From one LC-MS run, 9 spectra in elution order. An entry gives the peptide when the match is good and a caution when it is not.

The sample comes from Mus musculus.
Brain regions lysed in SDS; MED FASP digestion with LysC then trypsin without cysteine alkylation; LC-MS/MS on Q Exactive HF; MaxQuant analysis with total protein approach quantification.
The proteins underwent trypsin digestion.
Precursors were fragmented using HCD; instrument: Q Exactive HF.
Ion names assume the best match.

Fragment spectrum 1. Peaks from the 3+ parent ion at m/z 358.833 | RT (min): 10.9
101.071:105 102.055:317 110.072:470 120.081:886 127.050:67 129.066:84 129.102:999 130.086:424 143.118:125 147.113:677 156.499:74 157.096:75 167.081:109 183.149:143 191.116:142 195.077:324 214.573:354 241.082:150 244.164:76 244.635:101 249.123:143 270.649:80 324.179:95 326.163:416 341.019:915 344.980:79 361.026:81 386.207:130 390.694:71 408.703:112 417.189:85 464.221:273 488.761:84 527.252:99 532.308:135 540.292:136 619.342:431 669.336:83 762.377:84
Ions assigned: none
Best match: unidentified

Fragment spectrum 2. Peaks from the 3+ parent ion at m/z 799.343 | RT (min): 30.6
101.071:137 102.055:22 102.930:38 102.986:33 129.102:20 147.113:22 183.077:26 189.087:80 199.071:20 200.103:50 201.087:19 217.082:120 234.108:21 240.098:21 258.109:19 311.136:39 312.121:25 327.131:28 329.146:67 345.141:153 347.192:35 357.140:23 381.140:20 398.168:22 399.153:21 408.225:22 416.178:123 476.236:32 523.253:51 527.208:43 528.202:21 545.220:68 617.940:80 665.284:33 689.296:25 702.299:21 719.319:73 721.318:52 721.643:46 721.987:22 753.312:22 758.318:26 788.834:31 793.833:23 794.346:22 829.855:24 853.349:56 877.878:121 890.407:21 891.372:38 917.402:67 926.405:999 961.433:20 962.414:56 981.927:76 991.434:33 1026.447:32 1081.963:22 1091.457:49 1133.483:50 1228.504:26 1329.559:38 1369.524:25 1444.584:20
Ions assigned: none
Best match: not identified

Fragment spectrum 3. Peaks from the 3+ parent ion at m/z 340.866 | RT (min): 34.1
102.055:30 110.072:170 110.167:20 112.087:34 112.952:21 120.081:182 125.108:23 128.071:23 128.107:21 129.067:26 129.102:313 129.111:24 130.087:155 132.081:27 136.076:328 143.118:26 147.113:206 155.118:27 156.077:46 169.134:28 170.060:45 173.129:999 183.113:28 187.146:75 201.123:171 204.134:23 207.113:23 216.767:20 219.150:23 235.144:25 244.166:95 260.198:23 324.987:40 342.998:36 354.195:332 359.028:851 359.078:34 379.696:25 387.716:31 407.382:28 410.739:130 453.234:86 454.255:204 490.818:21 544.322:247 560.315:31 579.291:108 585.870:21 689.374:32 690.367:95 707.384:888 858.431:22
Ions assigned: 147.113 [y1], 244.166 [y2], 544.322 [y5], 707.384 [y6], 354.195 [y6++], 410.739 [y7++], 454.255 [y8++], 201.123 [b2], 129.102 [y1-H2O], 130.087 [y1-NH3], 235.144 [y4-H2O++], 689.374 [y6-H2O], 690.367 [y6-NH3], 183.113 [b2-H2O], 173.129 [a2], 112.087 [immonium R-NH3], 136.076 [immonium Y]
Best match: LSIYGRSPK [fairly confident]

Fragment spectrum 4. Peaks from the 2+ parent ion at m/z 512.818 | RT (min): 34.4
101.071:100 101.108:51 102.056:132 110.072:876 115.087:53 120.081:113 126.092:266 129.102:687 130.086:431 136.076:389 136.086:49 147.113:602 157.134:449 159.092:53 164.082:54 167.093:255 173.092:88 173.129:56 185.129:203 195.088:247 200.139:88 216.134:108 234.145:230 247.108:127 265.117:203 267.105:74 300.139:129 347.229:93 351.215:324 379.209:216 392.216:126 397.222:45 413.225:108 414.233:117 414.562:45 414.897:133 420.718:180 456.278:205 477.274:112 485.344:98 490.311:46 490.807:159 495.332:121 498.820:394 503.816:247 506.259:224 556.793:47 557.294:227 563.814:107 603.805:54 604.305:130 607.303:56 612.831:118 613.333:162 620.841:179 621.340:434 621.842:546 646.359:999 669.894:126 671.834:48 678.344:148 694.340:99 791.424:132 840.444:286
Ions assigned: none
Best match: not identified
Part of the spectrum fits: ALGHPAMLSK, 2+, precursor 512.78. Ions: 147.113 [y1], 185.129 [b2], 234.145 [y2], 347.229 [y3], 379.209 [b4], 646.359 [y6], 678.344 [b7], 791.424 [b8], 840.444 [y8]

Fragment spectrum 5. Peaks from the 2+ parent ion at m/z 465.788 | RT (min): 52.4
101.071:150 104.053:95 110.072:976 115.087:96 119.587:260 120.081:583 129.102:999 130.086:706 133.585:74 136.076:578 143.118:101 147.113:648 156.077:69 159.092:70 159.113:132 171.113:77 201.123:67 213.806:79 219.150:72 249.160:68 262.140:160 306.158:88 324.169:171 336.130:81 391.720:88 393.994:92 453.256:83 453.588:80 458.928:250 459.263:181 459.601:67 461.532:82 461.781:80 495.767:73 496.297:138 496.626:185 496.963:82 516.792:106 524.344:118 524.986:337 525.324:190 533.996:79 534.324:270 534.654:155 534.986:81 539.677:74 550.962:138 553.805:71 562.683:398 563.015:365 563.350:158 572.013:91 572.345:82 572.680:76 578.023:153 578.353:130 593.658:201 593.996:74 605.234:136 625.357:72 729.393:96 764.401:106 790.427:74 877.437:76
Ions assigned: none
Best match: unassigned

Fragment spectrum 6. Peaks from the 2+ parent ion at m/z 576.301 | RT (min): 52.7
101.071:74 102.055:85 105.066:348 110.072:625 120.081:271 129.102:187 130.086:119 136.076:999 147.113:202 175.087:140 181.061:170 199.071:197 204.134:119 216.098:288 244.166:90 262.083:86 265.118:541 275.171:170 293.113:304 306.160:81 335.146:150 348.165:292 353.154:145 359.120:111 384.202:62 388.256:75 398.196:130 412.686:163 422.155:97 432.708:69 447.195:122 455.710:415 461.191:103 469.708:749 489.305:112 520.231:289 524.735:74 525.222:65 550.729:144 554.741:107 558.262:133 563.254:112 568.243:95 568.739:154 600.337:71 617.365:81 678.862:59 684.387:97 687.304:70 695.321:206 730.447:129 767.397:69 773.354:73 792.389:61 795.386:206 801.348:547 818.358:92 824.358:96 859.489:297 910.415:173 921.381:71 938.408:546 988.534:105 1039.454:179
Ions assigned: 147.113 [y1], 204.134 [y2], 275.171 [y3], 388.256 [y4], 489.305 [y5], 617.365 [y6], 730.447 [y7], 859.489 [y8], 988.534 [y9], 293.113 [b2], 422.155 [b3], 129.102 [y1-H2O], 130.086 [y1-NH3], 600.337 [y6-NH3], 265.118 [a2], 101.071 [immonium Q], 102.055 [immonium E], 136.076 [immonium Y]
Best match: YEELQTLAGK [confident]

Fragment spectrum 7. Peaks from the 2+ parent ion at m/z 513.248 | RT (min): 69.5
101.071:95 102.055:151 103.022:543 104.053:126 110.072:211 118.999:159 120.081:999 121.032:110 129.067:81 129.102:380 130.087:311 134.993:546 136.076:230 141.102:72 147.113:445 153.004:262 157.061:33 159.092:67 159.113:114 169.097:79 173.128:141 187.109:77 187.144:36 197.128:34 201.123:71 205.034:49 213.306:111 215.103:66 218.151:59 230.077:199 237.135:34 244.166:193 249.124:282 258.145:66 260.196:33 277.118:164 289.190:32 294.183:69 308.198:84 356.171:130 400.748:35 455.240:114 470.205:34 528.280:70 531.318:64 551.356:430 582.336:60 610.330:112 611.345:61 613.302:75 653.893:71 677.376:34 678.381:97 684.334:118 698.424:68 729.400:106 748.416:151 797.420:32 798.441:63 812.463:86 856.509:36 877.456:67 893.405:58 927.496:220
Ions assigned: none
Best match: no reliable match

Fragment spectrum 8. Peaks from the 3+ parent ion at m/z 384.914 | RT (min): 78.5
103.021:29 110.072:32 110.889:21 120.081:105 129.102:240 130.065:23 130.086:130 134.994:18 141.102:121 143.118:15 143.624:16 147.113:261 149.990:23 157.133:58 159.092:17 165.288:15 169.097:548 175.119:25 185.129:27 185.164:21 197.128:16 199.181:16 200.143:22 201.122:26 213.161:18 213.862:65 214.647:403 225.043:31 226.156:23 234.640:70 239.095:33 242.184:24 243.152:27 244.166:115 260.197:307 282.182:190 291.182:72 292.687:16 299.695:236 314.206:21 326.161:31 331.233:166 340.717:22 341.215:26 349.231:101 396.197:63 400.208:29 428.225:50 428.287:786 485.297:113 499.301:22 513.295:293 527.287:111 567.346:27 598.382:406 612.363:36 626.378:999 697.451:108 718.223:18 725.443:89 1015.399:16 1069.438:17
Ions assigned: 147.113 [y1], 260.197 [y2], 331.233 [y3], 428.287 [y4], 214.647 [y4++], 400.208 [b3], 513.295 [b4], 626.378 [b5], 725.443 [b6], 129.102 [y1-H2O], 130.086 [y1-NH3], 242.184 [y2-H2O], 314.206 [y3-NH3], 326.161 [b2-NH3], 485.297 [a4], 598.382 [a5], 697.451 [a6], 141.102 [internal-PA-CO], 157.133 [internal-AL-CO], 169.097 [internal-PA], 185.129 [internal-AL], 185.164 [internal-LV-CO], 197.128 [internal-VP], 213.161 [internal-LV], 282.182 [internal-PAL], 159.092 [immonium W]
Best match: WRGLLVPALK [confident]

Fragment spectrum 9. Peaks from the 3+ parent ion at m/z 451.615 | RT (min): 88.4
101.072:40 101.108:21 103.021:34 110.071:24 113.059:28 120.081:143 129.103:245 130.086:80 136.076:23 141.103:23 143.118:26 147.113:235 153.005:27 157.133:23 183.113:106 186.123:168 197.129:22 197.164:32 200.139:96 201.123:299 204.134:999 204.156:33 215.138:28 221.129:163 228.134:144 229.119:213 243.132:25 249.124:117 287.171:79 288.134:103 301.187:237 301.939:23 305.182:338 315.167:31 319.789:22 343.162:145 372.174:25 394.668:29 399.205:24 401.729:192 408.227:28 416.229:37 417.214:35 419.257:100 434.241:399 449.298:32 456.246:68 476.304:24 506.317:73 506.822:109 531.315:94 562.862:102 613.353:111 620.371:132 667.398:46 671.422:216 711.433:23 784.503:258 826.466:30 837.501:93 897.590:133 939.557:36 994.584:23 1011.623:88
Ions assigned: none
Best match: unidentified